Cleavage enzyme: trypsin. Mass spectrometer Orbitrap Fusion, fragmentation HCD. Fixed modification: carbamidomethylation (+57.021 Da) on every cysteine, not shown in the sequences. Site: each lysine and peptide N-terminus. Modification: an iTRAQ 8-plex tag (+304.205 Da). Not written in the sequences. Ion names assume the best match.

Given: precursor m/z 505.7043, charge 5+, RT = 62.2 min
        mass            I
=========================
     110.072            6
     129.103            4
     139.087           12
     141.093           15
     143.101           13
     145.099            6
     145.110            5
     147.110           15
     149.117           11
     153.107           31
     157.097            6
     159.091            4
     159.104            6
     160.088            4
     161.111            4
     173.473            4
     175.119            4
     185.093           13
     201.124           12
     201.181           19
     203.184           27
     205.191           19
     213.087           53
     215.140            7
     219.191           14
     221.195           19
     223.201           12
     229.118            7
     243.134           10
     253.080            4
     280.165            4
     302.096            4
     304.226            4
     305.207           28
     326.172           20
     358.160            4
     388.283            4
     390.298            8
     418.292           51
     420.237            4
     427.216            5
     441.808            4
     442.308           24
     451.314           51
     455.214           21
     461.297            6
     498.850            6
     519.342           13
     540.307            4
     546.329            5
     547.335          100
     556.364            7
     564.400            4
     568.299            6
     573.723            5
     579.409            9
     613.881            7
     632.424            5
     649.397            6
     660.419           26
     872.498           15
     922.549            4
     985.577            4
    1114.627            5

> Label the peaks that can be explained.
451.31 = y1 +K | 442.31 = y2²⁺ +K | 498.85 = y3²⁺ +L | 556.36 = y4²⁺ +D | 613.88 = y5²⁺ +D | 649.40 = y6²⁺ +A | 418.29 = b1 +L | 547.34 = b2 +E | 660.42 = b3 +I | 872.50 = b5 +PD | 985.58 = b6 +L | 1114.63 = b7 +E | 390.30 = a1 | 519.34 = a2 | 632.42 = a3 | 302.10 = int. ADD | 358.16 = int. DLE

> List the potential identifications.
LEIPDLELADDLKK
Match probability: 99%

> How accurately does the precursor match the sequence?
The calculated m/z is 505.7058, so the error is -3.0 ppm.

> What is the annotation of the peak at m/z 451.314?
m/z 451.314 is labelled y1, which refers to the last residue (K), charge 1+.